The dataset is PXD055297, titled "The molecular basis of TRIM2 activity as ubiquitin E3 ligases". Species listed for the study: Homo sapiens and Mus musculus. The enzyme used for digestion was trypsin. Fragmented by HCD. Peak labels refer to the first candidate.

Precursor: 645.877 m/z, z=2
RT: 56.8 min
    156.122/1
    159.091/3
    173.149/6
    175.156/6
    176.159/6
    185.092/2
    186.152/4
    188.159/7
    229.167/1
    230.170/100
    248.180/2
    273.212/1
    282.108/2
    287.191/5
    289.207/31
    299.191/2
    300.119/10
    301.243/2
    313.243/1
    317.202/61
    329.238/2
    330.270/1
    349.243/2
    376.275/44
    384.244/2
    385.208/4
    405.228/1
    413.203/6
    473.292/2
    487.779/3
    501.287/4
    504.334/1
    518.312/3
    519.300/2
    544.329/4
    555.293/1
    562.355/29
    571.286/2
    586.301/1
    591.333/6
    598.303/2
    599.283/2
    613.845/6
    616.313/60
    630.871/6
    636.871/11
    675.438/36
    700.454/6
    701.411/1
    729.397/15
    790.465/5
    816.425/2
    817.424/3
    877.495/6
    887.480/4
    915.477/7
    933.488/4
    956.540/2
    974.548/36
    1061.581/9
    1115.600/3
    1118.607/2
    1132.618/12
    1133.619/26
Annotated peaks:
- immonium W, 159.091
- int PS, 185.092
- tag ion, 230.170
- int PSD-H2O, 282.108
- a1, 289.207
- int PSD, 300.119
- b1, 317.202
- y1, 376.275
- int PSDL, 413.203
- a3, 473.292
- y6++, 487.779
- b3, 501.287
- y2, 562.355
- b4-H2O, 598.303
- int PSDLW, 599.283
- b4, 616.313
- precursor-H2O++, 636.871
- y3, 675.438
- b5, 729.397
- y4, 790.465
- y5, 877.495
- a6, 887.480
- b6, 915.477
- y6-H2O, 956.540
- y6, 974.548
Candidate: [TMT6plex]-SPSDLWK[TMT6plex] (very high, 99%)
Calculated mass: 1289.7385 Da | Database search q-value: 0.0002 | Neutral mass: 1289.739 Da | Residues whose order the peaks leave open: none